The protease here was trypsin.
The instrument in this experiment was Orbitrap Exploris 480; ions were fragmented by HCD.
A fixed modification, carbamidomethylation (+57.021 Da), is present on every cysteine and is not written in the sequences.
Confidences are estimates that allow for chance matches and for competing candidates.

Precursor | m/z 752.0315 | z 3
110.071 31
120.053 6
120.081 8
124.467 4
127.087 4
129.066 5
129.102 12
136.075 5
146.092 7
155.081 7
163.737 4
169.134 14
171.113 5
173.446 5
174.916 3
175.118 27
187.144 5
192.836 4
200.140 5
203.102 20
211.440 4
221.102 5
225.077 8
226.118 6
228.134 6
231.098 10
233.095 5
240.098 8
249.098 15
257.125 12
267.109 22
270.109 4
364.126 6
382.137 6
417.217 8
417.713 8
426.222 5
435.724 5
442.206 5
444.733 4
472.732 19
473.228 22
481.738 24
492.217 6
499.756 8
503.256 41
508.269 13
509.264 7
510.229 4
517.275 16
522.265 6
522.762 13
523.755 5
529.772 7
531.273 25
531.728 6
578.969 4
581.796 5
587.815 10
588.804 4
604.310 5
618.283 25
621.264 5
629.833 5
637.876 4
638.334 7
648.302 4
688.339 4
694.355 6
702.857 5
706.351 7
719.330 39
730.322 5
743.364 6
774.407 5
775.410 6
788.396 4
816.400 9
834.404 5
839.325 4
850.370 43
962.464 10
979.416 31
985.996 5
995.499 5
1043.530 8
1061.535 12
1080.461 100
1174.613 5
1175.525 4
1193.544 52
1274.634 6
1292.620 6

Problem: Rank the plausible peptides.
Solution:
* EHDKPVQQVITEMTDGGVDR, very high

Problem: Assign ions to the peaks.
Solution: y10 = 1080.46, y11 = 1193.54, y8 = 850.37, y5 = 503.26, y7 = 719.33, H immonium = 110.07, y9 = 979.42, y1 = 175.12, y6 = 618.28, b9++ = 531.27, b8++ = 481.74, b2 = 267.11, b8-NH3++ = 473.23, TE-CO internal = 203.10, b8-H2O++ = 472.73, b2-H2O = 249.10, b9-NH3++ = 522.76, b9 = 1061.54, QQ internal = 257.13, TE internal = 231.10, b8 = 962.46, b10++ = 587.82, b7-H2O = 816.40, b9-H2O = 1043.53, b7++ = 417.71, b6 = 706.35, b11++ = 638.33, VQ internal = 228.13, b4-H2O = 492.22, b3 = 382.14, b3-H2O = 364.13, y12 = 1292.62, b9-H2O++ = 522.27, y10-H2O++ = 531.73, b12++ = 702.86, MT internal = 233.10, b7 = 834.40, VQ-CO internal = 200.14, b10 = 1174.61, y11-H2O = 1175.53, b6-H2O = 688.34, b4 = 510.23

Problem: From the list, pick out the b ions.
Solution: b2, b3, b4, b6, b7, b8, b9, b10, b11 and b12.

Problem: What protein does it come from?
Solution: alcohol dehydrogenase (DARMORV10_A07P28080.1, A0A816Z0X6, Brassica napus), residues 248 to 267.

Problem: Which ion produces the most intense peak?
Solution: Peak at m/z 1080.461, assigned y10: the last 10 residues (TEMTDGGVDR), charge 1+.